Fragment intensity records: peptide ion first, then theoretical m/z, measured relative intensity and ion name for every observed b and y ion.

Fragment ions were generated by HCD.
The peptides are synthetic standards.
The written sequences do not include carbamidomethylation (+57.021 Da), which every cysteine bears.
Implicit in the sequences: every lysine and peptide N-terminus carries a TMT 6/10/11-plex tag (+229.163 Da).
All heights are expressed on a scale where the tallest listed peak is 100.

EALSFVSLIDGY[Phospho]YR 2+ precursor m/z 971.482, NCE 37
175.119; 31 y(1),
338.182; 4 y(2),
359.213; 42 b(1),
430.250; 37 b(2),
543.334; 30 b(3),
630.366; 33 b(4),
638.233; 100 y(4),
753.260; 13 y(5),
777.434; 22 b(5),
866.344; 7 y(6),
876.503; 16 b(6),
963.535; 18 b(7),
979.428; 6 y(7),
1066.460; 19 y(8),
1076.619; 5 b(8),
1165.529; 6 y(9),
1189.703; 4 b(9),
1304.730; 11 b(10),
1312.597; 5 y(10),
1399.629; 10 y(11),
1512.713; 6 y(12)

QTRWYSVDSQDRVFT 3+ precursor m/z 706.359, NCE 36
120.066; 4 y(1),
120.081; 25 immonium F,
267.134; 10 y(2),
308.192; 21 b(3)^2,
358.229; 9 b(1),
401.232; 5 b(4)^2,
459.276; 5 b(2),
482.764; 6 b(5)^2,
522.303; 29 y(4),
526.280; 14 b(6)^2,
575.814; 11 b(7)^2,
633.327; 100 b(8)^2,
637.330; 4 y(5),
676.843; 11 b(9)^2,
740.873; 13 b(10)^2,
765.389; 4 y(6),
798.386; 37 b(11)^2,
852.421; 47 y(7),
880.424; 2 y(14)^2,
967.448; 21 y(8),
1051.552; 2 b(6),
1066.516; 6 y(9),
1153.548; 13 y(10),
1316.612; 5 y(11),
1502.691; 4 y(12)

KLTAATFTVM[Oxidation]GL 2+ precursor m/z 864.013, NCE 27
189.123; 1 y(2),
336.159; 50 y(3),
435.227; 12 y(4),
522.845; 10 b(6)^2,
536.275; 6 y(5),
587.428; 3 b(1),
596.379; 21 b(7)^2,
646.903; 82 b(8)^2,
683.343; 4 y(6),
696.437; 79 b(9)^2,
700.512; 3 b(2),
769.954; 100 b(10)^2,
784.391; 2 y(7),
798.465; 36 b(11)^2,
801.560; 3 b(3),
872.597; 5 b(4),
943.634; 9 b(5),
1044.682; 9 b(6),
1191.750; 11 b(7),
1292.798; 12 b(8),
1391.866; 13 b(9)

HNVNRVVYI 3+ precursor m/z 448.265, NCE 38
132.102; 19 y(1),
184.118; 10 b(1)^2,
241.140; 15 b(2)^2,
290.674; 2 b(3)^2,
295.165; 10 y(2),
347.695; 2 b(4)^2,
367.229; 35 b(1),
425.746; 100 b(5)^2,
475.280; 55 b(6)^2,
481.272; 14 b(2),
524.814; 51 b(7)^2,
580.340; 3 b(3),
606.346; 8 b(8)^2,
649.403; 1 y(5),
694.383; 3 b(4),
763.446; 10 y(6),
862.515; 3 y(7),
949.553; 2 b(6)

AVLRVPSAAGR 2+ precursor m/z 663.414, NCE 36
175.119; 100 y(1),
232.140; 7 y(2),
301.207; 75 b(1),
303.178; 8 y(3),
374.215; 6 y(4),
400.276; 50 b(2),
433.295; 4 b(6)^2,
461.247; 4 y(5),
463.780; 5 y(9)^2,
476.811; 6 b(7)^2,
512.329; 9 b(8)^2,
513.360; 23 b(3),
547.848; 7 b(9)^2,
558.299; 36 y(6),
576.359; 9 b(10)^2,
657.368; 33 y(7),
669.461; 15 b(4)

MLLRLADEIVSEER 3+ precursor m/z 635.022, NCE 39
175.119; 53 y(1),
304.162; 82 y(2),
361.211; 9 b(1),
372.244; 19 b(4)^2,
428.786; 3 b(5)^2,
433.204; 3 y(3),
464.304; 4 b(6)^2,
474.295; 18 b(2),
520.236; 18 y(4),
521.818; 100 b(7)^2,
586.339; 44 b(8)^2,
619.305; 24 y(5),
642.881; 31 b(9)^2,
692.415; 25 b(10)^2,
715.386; 2 y(12)^2,
732.389; 16 y(6),
735.931; 18 b(11)^2,
771.928; 6 y(13)^2,
800.453; 25 b(12)^2,
861.431; 35 y(7),
864.974; 12 b(13)^2,
976.458; 9 y(8),
1042.628; 1 b(7),
1047.495; 7 y(9),
1160.579; 5 y(10),
1171.671; 2 b(8),
1284.755; 2 b(9)

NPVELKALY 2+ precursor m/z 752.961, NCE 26
344.213; 60 b(1),
540.334; 4 b(3),
570.363; 28 b(6)^2,
605.882; 36 b(7)^2,
662.424; 100 b(8)^2,
669.377; 16 b(4),
723.460; 8 y(4),
782.461; 8 b(5),
836.544; 16 y(5),
965.587; 8 y(6),
1161.708; 68 y(8)

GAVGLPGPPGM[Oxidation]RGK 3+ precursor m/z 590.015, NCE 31
514.319; 25 b(4),
571.321; 25 y(9)^2,
627.403; 100 b(5),
781.477; 50 b(7)